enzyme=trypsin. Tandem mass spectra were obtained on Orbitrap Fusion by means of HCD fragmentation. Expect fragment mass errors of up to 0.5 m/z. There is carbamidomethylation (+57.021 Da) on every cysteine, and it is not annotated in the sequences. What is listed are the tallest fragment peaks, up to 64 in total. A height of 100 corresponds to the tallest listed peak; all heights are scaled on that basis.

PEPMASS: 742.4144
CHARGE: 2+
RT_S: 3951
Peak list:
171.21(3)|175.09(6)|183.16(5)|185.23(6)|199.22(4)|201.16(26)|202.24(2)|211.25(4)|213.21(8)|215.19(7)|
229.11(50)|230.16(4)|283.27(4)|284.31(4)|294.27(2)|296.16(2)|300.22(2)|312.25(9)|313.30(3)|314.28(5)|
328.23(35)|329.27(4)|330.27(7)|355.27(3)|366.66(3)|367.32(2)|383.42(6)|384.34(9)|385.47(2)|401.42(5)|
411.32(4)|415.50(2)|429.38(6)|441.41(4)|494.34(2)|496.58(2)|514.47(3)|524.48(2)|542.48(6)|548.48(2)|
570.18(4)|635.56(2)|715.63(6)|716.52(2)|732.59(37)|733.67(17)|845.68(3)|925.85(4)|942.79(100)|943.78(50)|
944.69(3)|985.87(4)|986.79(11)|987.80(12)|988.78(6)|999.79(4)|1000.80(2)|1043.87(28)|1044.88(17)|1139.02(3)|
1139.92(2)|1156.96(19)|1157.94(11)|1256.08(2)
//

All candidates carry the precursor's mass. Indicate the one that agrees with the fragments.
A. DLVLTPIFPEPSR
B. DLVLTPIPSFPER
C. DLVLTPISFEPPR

B; DLVLTPIPSFPER. For the b and y ions, the match counts are 12 for A, 15 for B and 13 for C.

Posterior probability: 99%
Marked peaks: y1 at 175.09 | y3 at 401.42 | y4 at 548.48 | y5 at 635.56 | y6 at 732.59 | y7 at 845.68 | y8 at 942.79 | y9 at 1043.87 | y10 at 1156.96 | b2 at 229.11 | b3 at 328.23 | b4 at 441.41 | b5 at 542.48 | y3-18 at 383.42 | y3-17 at 384.34 | y6-17 at 715.63 | b2-18 at 211.25 | b5-18 at 524.48 | a2 at 201.16 | a3 at 300.22 | a5 at 514.47 | y3-17 isotope at 385.47 | y6-17 isotope at 716.52 | y8 isotope at 943.78 | y9 isotope at 1044.88 | y10 isotope at 1157.94